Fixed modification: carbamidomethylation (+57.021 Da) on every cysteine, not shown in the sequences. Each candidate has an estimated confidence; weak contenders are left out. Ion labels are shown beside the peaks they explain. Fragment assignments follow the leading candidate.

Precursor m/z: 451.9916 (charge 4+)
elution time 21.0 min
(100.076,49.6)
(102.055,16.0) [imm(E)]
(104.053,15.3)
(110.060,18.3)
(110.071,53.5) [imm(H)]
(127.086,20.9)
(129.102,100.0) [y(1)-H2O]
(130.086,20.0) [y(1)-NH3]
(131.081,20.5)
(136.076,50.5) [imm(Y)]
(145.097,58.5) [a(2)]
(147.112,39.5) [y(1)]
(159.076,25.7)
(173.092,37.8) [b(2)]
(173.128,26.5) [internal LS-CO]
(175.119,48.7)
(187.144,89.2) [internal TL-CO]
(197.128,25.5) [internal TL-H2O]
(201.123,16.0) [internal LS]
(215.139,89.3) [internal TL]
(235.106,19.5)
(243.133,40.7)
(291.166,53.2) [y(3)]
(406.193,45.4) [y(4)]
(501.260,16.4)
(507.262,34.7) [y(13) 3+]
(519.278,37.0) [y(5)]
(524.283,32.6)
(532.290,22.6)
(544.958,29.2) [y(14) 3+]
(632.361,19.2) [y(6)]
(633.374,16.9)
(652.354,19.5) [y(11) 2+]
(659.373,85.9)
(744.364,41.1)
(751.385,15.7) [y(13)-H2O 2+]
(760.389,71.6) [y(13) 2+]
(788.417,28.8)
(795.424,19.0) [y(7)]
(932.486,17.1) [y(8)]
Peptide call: ATLSEDKKHYILN[Deamidated]GSK (0.99)
Modified residues: deamidation on N13 | Molecular formula: C79H129N21O27 | Theoretical neutral mass: 1803.9367 Da | Bonds covered: 10 of 15 | Source protein: Complex I assembly factor ACAD9, mitochondrial (ACAD9, Q9H845) | Residues: 196-211 | Organism: Homo sapiens

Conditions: Sample source (organism): Homo sapiens. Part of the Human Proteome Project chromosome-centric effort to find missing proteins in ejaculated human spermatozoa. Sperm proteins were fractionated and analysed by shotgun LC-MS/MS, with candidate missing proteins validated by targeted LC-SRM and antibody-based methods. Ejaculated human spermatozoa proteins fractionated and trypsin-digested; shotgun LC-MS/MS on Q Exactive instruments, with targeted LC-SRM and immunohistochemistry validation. Sample conditions: material: ejaculated spermatozoa. Peptides were produced with trypsin as the protease. The peptide ions were fragmented by HCD.